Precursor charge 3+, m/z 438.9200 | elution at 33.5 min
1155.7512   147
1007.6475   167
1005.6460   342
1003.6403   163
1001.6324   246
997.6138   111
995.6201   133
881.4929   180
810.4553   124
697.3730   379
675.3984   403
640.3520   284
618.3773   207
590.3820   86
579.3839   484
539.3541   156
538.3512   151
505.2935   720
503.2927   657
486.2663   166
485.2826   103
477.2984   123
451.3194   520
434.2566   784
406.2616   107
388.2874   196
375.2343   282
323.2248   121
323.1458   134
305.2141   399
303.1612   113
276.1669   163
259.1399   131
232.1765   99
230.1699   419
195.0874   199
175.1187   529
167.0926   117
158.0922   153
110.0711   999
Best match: [+304.2071]-EALGHQVTR
Assignment confidence: 99%
PTMs: a TMTpro tag on the N-terminus
Molecular formula: C50[13C]7H96N16[15N]2O17
Calculated mass: 1313.7376 Da
Precursor mass error: +0.4 ppm
Explained intensity: 68%
Fragment assignments:
| m/z | ion |
|---|---|
| 110.0711 | imm H |
| 158.0922 | y1-NH3 |
| 167.0926 | int. GH-CO |
| 175.1187 | y1 |
| 195.0874 | int. GH |
| 259.1399 | y2-NH3 |
| 276.1669 | y2 |
| 305.2141 | cleaved tag |
| 323.1458 | int. GHQ |
| 375.2343 | y3 |
| 406.2616 | a1 |
| 434.2566 | b1 |
| 477.2984 | a2 |
| 485.2826 | y4-H2O |
| 486.2663 | y4-NH3 |
| 503.2927 | y4 |
| 505.2935 | b2 |
| 590.3820 | a3 |
| 618.3773 | b3 |
| 640.3520 | y5 |
| 675.3984 | b4 |
| 697.3730 | y6 |
| 810.4553 | y7 |
| 881.4929 | y8 |

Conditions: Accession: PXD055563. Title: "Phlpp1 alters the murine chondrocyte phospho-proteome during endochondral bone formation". The sample was taken from Mus musculus. Recorded for this sample: material: chondrocytes; extract: total protein (unenriched); fraction: 09. The peptides come from proteins digested with trypsin. Recorded on Orbitrap Fusion Lumos.